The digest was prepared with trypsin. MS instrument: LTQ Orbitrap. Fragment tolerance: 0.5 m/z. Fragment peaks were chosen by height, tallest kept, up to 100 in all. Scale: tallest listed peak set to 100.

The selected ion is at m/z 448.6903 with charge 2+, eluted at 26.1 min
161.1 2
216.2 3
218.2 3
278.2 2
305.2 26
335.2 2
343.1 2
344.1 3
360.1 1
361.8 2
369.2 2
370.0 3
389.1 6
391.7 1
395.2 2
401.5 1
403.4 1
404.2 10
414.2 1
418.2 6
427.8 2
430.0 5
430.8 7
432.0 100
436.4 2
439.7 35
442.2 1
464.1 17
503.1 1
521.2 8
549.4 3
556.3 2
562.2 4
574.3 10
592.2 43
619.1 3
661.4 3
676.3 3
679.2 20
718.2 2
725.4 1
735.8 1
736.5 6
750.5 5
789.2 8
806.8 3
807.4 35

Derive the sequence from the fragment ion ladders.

The precursor at m/z 448.6903, charge 2+, has a neutral mass of 895.366 Da.

y series read C-terminus first; origin at water plus a proton (19.018):
y 218.2: +199.2 = a mass that would fit A + K/Q
y 305.2: +87.0 = S
y 562.2: +257.0 = a mass that would fit A + W, or C(+57.02) + P, or E + K/Q, or R + T
y 619.1: +56.9 = G
y 676.3: +57.2 = G
Going from the last y ion to the whole peptide (MH+): 220.1 = a mass that would fit G + Y

b ions read from the N-terminal end; the starting point is a proton (1.007):
b 464.1: +463.1 = a stretch of undetermined residues
b 521.2: +57.1 = G
b 592.2: +71.0 = A
b 679.2: +87.0 = S
b 736.5: +57.3 = G
b 807.4: +70.9 = A
From the end of the b ladder to the whole peptide (MH+, less water): 71.0 = A

Across the two ladders, b 464.1 to the complement of y 562.2: 128.9 = E

Putting the steps together: <220.1>GGEGASGAA. This is not a full sequence.

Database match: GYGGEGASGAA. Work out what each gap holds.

The gap of 220.1 is GY, calculated 220.085.
Total: 895.367 Da calculated, 895.366 Da from the precursor.

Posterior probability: 0.99
Explained peaks: [(218.2, "y3+ +GAA"), (305.2, "y4+ +S"), (562.2, "y7+ +EGA"), (619.1, "y8+ +G"), (676.3, "y9+ +G"), (464.1, "b5+"), (521.2, "b6+ +G"), (592.2, "b7+ +A"), (679.2, "b8+ +S"), (736.5, "b9+ +G"), (807.4, "b10+ +A"), (574.3, "b7-H2O+"), (661.4, "b8-H2O+"), (718.2, "b9-H2O+"), (789.2, "b10-H2O+"), (439.7, "precursor-H2O++")]